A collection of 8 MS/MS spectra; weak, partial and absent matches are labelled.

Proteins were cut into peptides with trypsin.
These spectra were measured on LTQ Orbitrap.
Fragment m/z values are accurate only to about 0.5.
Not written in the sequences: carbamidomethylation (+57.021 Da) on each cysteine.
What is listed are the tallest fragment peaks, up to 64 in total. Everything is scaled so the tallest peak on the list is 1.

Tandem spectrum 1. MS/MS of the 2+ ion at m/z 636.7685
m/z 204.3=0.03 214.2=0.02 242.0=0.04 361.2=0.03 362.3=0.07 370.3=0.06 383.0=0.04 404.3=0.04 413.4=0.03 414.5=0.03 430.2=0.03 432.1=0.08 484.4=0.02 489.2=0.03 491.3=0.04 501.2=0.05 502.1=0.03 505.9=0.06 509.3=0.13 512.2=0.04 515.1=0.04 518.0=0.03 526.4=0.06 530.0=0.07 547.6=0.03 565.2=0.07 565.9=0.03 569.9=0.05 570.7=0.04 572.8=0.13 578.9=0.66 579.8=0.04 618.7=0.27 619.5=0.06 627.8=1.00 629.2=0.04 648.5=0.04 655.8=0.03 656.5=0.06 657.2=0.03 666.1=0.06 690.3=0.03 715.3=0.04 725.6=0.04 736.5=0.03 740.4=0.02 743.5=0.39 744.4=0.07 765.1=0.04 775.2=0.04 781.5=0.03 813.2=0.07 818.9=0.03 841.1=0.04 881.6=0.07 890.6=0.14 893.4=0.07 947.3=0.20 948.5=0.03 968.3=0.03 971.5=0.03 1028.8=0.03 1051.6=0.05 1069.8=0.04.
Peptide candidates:
#1 T(+79.97)GSGFSFFGTGK (0.90)
#2 TGS(+79.97)GFSFFGTGK (0.05)
The fragments leave the site open.
Modifications: phosphorylation on T1
Chemical formula: C55H78N13O20P
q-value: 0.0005
Assignments (first sequence): 204.3 = y(2) | 362.3 = y(4) | 509.3 = y(5) | 656.5 = y(6) | 743.5 = y(7) | 890.6 = y(8) | 947.3 = y(9) | 968.3 = b(9) | 512.2 = b(5)-18 | 893.4 = b(8)-18 | 971.5 = b(10)-98 | 627.8 = precursor-18^2 | 744.4 = y(7) M+1 | 948.5 = y(9) M+1

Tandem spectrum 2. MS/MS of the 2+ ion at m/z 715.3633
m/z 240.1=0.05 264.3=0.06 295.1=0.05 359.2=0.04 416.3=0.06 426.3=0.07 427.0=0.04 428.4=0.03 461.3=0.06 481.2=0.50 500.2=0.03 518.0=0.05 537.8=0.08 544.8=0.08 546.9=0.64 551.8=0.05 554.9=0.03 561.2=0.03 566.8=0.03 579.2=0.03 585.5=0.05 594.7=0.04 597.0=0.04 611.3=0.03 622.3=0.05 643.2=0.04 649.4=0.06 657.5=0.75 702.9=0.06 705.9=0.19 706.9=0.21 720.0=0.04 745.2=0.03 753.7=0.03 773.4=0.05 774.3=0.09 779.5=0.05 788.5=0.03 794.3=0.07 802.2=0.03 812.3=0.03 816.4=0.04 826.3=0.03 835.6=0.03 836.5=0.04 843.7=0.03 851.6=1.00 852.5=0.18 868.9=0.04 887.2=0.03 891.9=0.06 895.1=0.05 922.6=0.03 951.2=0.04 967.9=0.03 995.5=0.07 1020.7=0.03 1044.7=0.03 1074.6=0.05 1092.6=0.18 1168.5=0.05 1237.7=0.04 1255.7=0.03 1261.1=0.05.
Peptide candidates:
#1 VS(+79.97)APGSPPLGAGLAR (0.98)
Modifications: phosphorylation on S2
Chemical formula: C59H101N18O21P
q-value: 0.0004
Assignments: 359.2 = y(3) | 416.3 = y(4) | 657.5 = y(7) | 851.6 = y(9) | 995.5 = y(11) | 1092.6 = y(12) | 546.9 = y(12)^2 | 579.2 = b(6) | 773.4 = b(8) | 1255.7 = b(14) | 1074.6 = y(12)-18 | 240.1 = b(3)-98 | 481.2 = b(6)-98 | 561.2 = b(6)-18 | 788.5 = b(9)-98 | 1237.7 = b(14)-18 | 705.9 = precursor-18^2 | 852.5 = y(9) M+1

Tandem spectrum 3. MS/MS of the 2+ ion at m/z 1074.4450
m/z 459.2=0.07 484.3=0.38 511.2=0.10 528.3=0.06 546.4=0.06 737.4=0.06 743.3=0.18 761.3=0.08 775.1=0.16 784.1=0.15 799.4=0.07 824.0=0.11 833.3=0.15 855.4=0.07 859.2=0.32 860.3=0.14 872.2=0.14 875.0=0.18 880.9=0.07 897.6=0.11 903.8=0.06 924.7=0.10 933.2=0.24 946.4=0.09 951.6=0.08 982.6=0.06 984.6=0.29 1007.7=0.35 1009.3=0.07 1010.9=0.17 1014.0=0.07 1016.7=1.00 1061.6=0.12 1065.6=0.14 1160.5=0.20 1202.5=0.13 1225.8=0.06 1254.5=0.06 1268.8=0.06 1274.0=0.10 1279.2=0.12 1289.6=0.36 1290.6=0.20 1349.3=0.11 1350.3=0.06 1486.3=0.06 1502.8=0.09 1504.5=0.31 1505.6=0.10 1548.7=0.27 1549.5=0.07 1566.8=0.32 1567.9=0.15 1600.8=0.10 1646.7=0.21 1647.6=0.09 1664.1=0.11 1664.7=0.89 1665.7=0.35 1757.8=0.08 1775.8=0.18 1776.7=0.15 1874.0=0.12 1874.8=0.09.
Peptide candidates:
#1 SPVAEPFAM(+15.99)DVESQSS(+79.97)DGAK (0.55)
#2 SPVAEPFAM(+15.99)DVESQS(+79.97)SDGAK (0.30)
#3 SPVAEPFAM(+15.99)DVES(+79.97)QSSDGAK (0.10)
The fragments leave the site open.
Assignments (first sequence): 859.2 = y(8) | 1202.5 = y(11) | 1349.3 = y(12) | 1664.7 = y(15) | 833.3 = y(15)^2 | 897.6 = y(16)^2 | 484.3 = b(5) | 799.4 = b(8) | 946.4 = b(9) | 1061.6 = b(10) | 1160.5 = b(11) | 1289.6 = b(12) | 1504.5 = b(14) | 1874.0 = b(17) | 459.2 = y(5)-98 | 546.4 = y(6)-98 | 761.3 = y(8)-98 | 1566.8 = y(15)-98 | 1646.7 = y(15)-18 | 824.0 = y(15)-18^2 | 1775.8 = b(17)-98 | 784.1 = y(15)-98^2 or y(14)^2 | 933.2 = y(17)^2 or y(18)-98^2 | 1065.6 = precursor-18^2 | 860.3 = y(8) M+1 | 1290.6 = b(12) M+1 | 1350.3 = y(12) M+1 | 1505.6 = b(14) M+1 | 1567.9 = y(15)-98 M+1 | 1647.6 = y(15)-18 M+1 | 1665.7 = y(15) M+1 | 1776.7 = b(17)-98 M+1 | 1874.8 = b(17) M+1

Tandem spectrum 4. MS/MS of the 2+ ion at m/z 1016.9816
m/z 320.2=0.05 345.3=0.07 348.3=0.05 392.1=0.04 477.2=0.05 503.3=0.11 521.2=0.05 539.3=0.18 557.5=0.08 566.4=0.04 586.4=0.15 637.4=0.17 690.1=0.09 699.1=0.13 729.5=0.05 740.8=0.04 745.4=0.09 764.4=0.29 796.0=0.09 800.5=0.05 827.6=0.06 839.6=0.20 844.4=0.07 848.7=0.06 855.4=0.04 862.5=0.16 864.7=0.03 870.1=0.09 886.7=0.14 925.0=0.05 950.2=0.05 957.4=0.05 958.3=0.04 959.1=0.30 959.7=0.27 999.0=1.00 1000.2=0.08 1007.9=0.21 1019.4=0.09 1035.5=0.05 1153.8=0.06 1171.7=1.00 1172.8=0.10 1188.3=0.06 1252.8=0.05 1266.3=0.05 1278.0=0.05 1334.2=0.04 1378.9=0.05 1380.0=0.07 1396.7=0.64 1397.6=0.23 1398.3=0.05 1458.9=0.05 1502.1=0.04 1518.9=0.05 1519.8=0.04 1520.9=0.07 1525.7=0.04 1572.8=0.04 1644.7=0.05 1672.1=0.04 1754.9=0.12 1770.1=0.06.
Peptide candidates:
#1 (-17.03)-QKS(+79.97)TEPQPSASATAAVATPK (0.90)
#2 (-17.03)-QKST(+79.97)EPQPSASATAAVATPK (0.10)
The fragments leave the site open.
Modifications: cyclisation to pyroglutamate on the N-terminus and phosphorylation on S3
Chemical formula: C83H138N23O34P
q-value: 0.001
Assignments (first sequence): 345.3 = y(3) | 586.4 = y(6) | 1171.7 = y(13) | 1396.7 = y(15) | 699.1 = y(15)^2 | 1525.7 = y(16) | 637.4 = b(5) | 862.5 = b(7) | 959.7 = b(8) | 1518.9 = b(15) | 1153.8 = y(13)-18 | 1378.9 = y(15)-18 | 690.1 = y(15)-18^2 | 848.7 = y(18)-98^2 | 539.3 = b(5)-98 | 764.4 = b(7)-98 | 844.4 = b(7)-18 | 1019.4 = b(10)-98 | 796.0 = b(17)-98^2 | 1007.9 = precursor-18^2 | 1172.8 = y(13) M+1 | 1397.6 = y(15) M+1

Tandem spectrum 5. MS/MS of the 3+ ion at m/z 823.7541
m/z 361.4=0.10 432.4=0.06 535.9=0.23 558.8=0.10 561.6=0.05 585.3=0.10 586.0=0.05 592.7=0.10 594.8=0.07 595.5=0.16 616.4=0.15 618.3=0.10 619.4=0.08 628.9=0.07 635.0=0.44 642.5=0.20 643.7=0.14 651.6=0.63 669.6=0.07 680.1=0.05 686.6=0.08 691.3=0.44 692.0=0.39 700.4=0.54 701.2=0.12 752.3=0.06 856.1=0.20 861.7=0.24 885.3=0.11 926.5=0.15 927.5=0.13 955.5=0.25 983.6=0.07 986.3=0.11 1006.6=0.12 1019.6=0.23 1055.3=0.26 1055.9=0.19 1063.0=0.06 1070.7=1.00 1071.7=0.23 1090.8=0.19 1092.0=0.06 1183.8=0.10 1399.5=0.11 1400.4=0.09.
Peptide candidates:
#1 GRAS(+79.97)PTPGGALAAVLPELIDAAADR (0.55)
#2 GRASPT(+79.97)PGGALAAVLPELIDAAADR (0.35)
The fragments leave the site open.
Assignments (first sequence): 361.4 = y(3) | 432.4 = y(4) | 618.3 = y(6) | 1070.7 = y(10) | 535.9 = y(10)^2 | 1183.8 = y(11) | 592.7 = y(11)^2 | 558.8 = b(12)^2 | 700.4 = b(15)^2 | 926.5 = b(19)^2 | 1019.6 = b(21)^2 | 1055.3 = b(22)^2 | 1090.8 = b(23)^2 | 955.5 = y(9)-18 | 585.3 = b(13)-18^2 | 635.0 = b(14)-18^2 | 651.6 = b(15)-98^2 | 691.3 = b(15)-18^2 | 1071.7 = y(10) M+1

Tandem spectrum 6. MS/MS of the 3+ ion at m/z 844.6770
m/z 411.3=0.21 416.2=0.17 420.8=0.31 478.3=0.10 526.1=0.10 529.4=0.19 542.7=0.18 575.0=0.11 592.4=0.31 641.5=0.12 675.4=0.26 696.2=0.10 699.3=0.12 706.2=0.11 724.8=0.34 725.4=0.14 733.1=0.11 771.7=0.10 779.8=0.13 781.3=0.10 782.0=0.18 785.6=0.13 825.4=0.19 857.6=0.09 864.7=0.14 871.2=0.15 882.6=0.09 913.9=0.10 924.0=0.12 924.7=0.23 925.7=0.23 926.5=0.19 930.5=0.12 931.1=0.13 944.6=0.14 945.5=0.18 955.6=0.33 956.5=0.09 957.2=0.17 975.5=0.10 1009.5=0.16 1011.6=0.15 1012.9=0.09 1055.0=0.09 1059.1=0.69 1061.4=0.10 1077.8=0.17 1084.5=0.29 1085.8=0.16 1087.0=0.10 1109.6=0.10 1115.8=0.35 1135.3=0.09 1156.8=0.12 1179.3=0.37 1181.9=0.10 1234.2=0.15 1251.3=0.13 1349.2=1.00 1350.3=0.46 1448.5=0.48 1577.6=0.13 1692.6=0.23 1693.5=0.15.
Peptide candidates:
#1 AS(+79.97)AGAADDS(+79.97)DNDVVEDPVDLLQR (0.99)
Modifications: phosphorylation on S2 and phosphorylation on S9
Chemical formula: C96H156N28O48P2
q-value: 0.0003
Assignments: 416.2 = y(3) | 529.4 = y(4) | 420.8 = y(7)^2 | 955.6 = y(8) | 478.3 = y(8)^2 | 1084.5 = y(9) | 592.4 = y(10)^2 | 699.3 = y(12)^2 | 1012.9 = y(17)^2 | 1135.3 = b(11) | 1349.2 = b(13) | 675.4 = b(13)^2 | 1448.5 = b(14) | 724.8 = b(14)^2 | 1577.6 = b(15) | 1692.6 = b(16) | 1059.1 = b(20)^2 | 1115.8 = b(21)^2 | 1179.3 = b(22)^2 | 411.3 = b(6)-98 | 526.1 = b(7)-98 | 956.5 = y(8) M+1 | 1350.3 = b(13) M+1 | 1693.5 = b(16) M+1

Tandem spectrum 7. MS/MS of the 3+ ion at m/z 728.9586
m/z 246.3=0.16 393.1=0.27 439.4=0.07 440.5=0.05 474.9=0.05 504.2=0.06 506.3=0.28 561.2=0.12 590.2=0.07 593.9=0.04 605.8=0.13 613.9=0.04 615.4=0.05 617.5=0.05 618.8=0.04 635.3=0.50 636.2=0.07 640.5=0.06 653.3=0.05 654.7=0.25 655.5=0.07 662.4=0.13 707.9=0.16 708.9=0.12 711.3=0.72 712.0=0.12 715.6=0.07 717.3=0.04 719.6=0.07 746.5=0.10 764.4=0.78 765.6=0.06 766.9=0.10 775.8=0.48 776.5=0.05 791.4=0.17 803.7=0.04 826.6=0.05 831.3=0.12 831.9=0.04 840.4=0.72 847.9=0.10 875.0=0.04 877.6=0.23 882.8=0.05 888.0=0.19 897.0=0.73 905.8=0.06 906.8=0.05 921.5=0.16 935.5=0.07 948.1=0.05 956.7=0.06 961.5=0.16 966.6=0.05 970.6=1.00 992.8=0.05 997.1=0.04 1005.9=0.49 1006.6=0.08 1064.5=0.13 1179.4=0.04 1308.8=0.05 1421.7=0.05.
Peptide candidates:
#1 DASHS(+79.97)EDLEDELEELM(+15.99)AR (0.65)
#2 DAS(+79.97)HSEDLEDELEELM(+15.99)AR (0.35)
The fragments leave the site open.
Assignments (first sequence): 246.3 = y(2) | 506.3 = y(4) | 635.3 = y(5) | 764.4 = y(6) | 877.6 = y(7) | 439.4 = y(7)^2 | 935.5 = b(8) | 1064.5 = b(9) | 1179.4 = b(10) | 590.2 = b(10)^2 | 654.7 = b(11)^2 | 1421.7 = b(12) | 711.3 = b(12)^2 | 775.8 = b(13)^2 | 840.4 = b(14)^2 | 897.0 = b(15)^2 | 970.6 = b(16)^2 | 1005.9 = b(17)^2 | 746.5 = y(6)-18 | 605.8 = b(11)-98^2 | 662.4 = b(12)-98^2 | 766.9 = b(13)-18^2 | 791.4 = b(14)-98^2 | 831.3 = b(14)-18^2 | 847.9 = b(15)-98^2 | 921.5 = b(16)-98^2 | 961.5 = b(16)-18^2 | 393.1 = y(3) or b(4)-18 | 561.2 = y(9)^2 or b(5)-17 | 888.0 = y(14)^2 or b(15)-18^2 | 636.2 = y(5) M+1 | 765.6 = y(6) M+1

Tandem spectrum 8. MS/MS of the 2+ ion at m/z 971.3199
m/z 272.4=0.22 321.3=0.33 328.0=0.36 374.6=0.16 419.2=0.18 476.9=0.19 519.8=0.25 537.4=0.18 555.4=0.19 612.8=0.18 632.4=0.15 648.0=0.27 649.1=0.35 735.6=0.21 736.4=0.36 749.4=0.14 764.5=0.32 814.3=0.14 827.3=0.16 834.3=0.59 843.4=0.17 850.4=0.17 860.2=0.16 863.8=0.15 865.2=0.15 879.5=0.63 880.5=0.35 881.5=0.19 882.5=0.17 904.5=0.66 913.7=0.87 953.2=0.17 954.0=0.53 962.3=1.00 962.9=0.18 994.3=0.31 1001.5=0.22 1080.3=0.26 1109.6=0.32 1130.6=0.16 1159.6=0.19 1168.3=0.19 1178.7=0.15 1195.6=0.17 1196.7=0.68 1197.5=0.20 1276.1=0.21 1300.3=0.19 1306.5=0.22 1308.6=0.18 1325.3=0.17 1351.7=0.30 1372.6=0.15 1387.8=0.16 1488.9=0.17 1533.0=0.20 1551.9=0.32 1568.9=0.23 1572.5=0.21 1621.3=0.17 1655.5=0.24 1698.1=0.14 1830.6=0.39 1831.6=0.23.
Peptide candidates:
#1 SAGAS(+79.97)YESDDDDDDM(+15.99)PR (0.65)
#2 S(+79.97)AGASYESDDDDDDM(+15.99)PR (0.20)
#3 SAGASYES(+79.97)DDDDDDM(+15.99)PR (0.10)
The fragments leave the site open.
Assignments (first sequence): 272.4 = y(2) | 419.2 = y(3) | 649.1 = y(5) | 764.5 = y(6) | 879.5 = y(7) | 994.3 = y(8) | 1109.6 = y(9) | 555.4 = y(9)^2 | 1196.7 = y(10) | 1655.5 = y(13) | 632.4 = y(5)-17 | 1308.6 = y(11)-17 | 850.4 = b(9)-98 | 1195.6 = b(12)-98 | 1572.5 = b(15)-98 | 1178.7 = b(11) or y(10)-18 | 962.3 = precursor-18^2 | 880.5 = y(7) M+1